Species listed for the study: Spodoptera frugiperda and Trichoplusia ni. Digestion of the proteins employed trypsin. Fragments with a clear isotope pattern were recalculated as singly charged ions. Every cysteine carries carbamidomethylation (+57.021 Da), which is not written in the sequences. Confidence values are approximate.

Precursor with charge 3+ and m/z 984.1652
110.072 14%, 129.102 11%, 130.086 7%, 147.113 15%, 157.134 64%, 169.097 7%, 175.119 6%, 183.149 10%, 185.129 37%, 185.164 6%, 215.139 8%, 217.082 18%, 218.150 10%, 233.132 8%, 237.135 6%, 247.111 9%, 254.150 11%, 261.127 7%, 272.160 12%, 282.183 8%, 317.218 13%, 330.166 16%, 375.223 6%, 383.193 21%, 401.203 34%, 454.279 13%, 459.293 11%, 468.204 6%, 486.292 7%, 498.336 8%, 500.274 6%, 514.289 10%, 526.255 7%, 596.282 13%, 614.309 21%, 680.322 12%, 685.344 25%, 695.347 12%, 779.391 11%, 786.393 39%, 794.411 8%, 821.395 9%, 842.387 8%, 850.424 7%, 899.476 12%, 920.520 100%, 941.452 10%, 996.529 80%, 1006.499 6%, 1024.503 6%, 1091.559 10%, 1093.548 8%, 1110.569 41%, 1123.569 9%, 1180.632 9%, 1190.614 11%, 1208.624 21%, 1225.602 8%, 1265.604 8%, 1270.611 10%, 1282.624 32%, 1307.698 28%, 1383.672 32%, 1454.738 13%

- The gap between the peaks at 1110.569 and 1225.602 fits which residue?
  Difference 115.033, in line with aspartate (D) (residue mass 115.027).

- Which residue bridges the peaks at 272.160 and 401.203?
  Observed difference: 129.043. Matching residue: glutamate (E). Residue mass: 129.043.

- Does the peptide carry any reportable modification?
  Yes - oxidation on M14.

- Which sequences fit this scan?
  {"AISEIVNASHSVVM(ox)ITGDNPLTACHVAK": "high, 99%"}

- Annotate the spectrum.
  [(147.113, "y1"), (218.150, "y2"), (317.218, "y3"), (454.279, "y4"), (614.309, "y5"), (685.344, "y6"), (786.393, "y7"), (899.476, "y8"), (996.529, "y9"), (1110.569, "y10"), (1225.602, "y11"), (1282.624, "y12"), (1383.672, "y13"), (185.129, "b2"), (272.160, "b3"), (401.203, "b4"), (514.289, "b5"), (1208.624, "b12"), (1307.698, "b13"), (1454.738, "b14"), (129.102, "y1-H2O"), (130.086, "y1-NH3"), (1093.548, "y10-NH3"), (1265.604, "y12-NH3"), (1024.503, "y19-H2O++"), (254.150, "b3-H2O"), (383.193, "b4-H2O"), (1091.559, "b11-H2O"), (1190.614, "b12-H2O"), (157.134, "a2"), (486.292, "a5"), (1180.632, "a12"), (215.139, "internal IT"), (217.082, "internal SE"), (233.132, "internal M(ox)I-CO"), (237.135, "internal HV"), (247.111, "internal VM(ox)"), (261.127, "internal M(ox)I"), (330.166, "internal ISE"), (468.204, "internal ACHV"), (680.322, "internal PLTACH"), (110.072, "imm(H)")]

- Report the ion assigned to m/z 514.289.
  m/z 514.289 is b5: the first 5 residues (AISEI), charge 1+.

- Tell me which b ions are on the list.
  b2, b3, b4, b5, b12, b13 and b14.

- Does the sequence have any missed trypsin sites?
  Count: 0.

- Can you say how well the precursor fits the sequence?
  Error in ppm: +1.7 (calculated m/z 984.1636).